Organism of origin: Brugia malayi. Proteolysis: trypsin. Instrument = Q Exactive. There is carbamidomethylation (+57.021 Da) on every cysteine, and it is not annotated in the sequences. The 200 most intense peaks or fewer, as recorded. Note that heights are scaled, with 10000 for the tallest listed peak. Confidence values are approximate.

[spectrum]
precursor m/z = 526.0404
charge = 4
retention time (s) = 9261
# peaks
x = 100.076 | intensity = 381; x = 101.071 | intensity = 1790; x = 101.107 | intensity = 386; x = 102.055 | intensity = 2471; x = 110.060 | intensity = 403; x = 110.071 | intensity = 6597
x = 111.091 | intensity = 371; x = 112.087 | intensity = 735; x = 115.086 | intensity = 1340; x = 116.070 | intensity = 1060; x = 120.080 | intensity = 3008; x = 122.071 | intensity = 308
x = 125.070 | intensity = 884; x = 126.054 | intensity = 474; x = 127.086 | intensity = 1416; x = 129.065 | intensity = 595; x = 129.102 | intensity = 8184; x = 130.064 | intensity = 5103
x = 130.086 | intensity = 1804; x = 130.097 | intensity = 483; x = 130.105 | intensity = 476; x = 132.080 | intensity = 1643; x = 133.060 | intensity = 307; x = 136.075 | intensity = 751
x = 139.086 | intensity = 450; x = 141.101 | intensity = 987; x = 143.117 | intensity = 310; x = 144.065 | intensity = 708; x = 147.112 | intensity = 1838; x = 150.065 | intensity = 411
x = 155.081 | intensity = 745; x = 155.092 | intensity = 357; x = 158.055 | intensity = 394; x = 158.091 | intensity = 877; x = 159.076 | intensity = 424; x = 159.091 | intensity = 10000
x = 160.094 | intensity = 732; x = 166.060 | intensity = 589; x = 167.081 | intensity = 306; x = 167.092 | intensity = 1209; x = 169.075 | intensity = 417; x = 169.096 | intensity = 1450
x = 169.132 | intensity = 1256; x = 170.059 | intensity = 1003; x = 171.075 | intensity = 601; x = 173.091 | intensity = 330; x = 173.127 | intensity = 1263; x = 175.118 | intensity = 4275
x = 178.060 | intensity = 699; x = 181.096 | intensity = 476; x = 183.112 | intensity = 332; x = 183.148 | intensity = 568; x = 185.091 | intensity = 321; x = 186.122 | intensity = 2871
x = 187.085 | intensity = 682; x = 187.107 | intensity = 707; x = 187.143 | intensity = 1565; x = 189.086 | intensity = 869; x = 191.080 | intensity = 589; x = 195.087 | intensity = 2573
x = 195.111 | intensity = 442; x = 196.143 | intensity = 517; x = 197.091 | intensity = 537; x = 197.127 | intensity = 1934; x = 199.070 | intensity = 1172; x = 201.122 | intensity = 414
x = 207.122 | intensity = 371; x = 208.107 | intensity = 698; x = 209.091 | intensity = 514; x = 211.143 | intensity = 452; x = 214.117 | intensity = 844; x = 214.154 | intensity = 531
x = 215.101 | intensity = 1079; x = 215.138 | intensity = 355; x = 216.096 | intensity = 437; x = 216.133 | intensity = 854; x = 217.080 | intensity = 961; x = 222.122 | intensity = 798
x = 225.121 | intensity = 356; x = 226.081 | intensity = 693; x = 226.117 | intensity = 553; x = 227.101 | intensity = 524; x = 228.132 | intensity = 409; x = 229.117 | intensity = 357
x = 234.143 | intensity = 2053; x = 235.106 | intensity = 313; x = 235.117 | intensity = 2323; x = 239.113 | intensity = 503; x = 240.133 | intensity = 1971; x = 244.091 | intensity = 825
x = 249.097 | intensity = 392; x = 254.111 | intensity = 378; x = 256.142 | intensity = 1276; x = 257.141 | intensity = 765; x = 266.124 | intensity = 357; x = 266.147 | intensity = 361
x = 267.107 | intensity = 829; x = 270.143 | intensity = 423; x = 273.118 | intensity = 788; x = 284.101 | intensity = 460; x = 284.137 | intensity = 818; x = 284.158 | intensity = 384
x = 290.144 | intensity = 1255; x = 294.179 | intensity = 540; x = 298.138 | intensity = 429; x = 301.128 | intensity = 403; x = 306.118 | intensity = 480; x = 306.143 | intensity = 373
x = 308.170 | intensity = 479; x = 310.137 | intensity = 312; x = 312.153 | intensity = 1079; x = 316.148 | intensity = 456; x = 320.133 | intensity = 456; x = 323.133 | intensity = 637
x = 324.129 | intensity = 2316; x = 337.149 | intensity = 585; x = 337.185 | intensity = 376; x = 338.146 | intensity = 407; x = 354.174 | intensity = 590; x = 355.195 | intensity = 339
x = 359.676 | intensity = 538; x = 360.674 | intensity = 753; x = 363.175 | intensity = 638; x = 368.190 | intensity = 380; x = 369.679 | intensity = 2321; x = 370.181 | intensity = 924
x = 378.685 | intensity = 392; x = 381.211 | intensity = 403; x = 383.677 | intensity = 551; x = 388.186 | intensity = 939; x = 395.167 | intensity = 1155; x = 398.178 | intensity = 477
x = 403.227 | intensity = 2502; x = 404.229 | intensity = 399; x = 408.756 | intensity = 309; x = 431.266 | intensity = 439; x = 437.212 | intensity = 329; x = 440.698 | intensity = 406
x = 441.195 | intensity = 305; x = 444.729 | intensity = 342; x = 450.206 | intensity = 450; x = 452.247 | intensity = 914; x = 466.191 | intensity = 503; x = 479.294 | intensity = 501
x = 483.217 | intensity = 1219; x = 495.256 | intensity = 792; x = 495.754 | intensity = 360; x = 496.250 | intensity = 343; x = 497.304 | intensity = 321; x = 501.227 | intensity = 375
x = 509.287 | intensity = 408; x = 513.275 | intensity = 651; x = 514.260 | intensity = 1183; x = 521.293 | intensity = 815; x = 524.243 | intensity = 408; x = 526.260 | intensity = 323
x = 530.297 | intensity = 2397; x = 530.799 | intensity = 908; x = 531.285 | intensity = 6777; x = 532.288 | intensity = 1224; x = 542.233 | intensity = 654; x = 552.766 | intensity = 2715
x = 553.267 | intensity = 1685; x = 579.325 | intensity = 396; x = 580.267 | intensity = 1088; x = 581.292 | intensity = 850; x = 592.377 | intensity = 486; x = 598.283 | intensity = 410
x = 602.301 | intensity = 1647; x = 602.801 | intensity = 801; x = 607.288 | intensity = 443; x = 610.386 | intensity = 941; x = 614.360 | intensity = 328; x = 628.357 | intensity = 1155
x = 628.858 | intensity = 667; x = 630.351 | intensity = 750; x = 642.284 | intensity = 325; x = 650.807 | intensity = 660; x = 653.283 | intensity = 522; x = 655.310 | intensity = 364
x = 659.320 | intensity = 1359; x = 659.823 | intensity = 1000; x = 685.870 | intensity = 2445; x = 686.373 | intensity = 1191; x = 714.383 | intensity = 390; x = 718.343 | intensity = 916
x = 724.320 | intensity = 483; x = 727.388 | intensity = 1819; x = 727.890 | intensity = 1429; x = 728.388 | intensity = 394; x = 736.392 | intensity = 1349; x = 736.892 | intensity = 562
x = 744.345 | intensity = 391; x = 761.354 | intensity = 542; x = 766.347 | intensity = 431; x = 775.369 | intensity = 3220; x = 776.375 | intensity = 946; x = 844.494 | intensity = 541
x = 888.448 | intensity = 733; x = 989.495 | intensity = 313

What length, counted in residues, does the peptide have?
The peptide has 19 residues.

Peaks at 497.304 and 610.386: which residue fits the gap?
The spacing of 113.082 matches leucine or isoleucine (L/I), whose residue mass is 113.084.

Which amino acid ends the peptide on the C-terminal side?
R (arginine).

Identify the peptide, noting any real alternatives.
#1 KGPLTIPHQSPVDTVQLDR: 0.99

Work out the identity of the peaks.
101.07: imm Q
101.11: a1
110.07: imm H
112.09: imm R-NH3
158.09: y1-NH3
169.10: b2-NH3
175.12: y1
186.12: b2
257.14: y4-H2O(2+)
266.15: y4(2+)
273.12: y2-NH3
284.16: internal SPV
290.14: y2
298.14: internal VDT-H2O
312.15: internal PVD
316.15: internal VDT
363.18: internal PHQ
403.23: y3
404.23: y3 iso1
450.21: internal PHQS
479.29: b5-H2O
497.30: b5
513.28: y4-H2O
514.26: y4-NH3
521.29: b10-H2O(2+)
530.30: b10(2+)
530.80: b10(2+) iso1
531.29: y4
532.29: y4 iso1
592.38: b6-H2O
610.39: b6
628.36: b12(2+)
628.86: b12(2+) iso1
630.35: y5
685.87: b13(2+)
686.37: b13(2+) iso1
727.39: b14-H2O(2+)
727.89: b14-H2O(2+) iso1
728.39: b14-H2O(2+) iso2
736.39: b14(2+)
736.89: b14(2+) iso1
844.49: b8
Apparently also in the isolation window: EKNEPWNVDTIGHEAFSK [z=4] - y1 147.11, y2 234.14, y3 381.21, y4 452.25, b4 501.23, y5 581.29, b5 598.28, y6 718.34, y7 775.37, y8 888.45, y9 989.50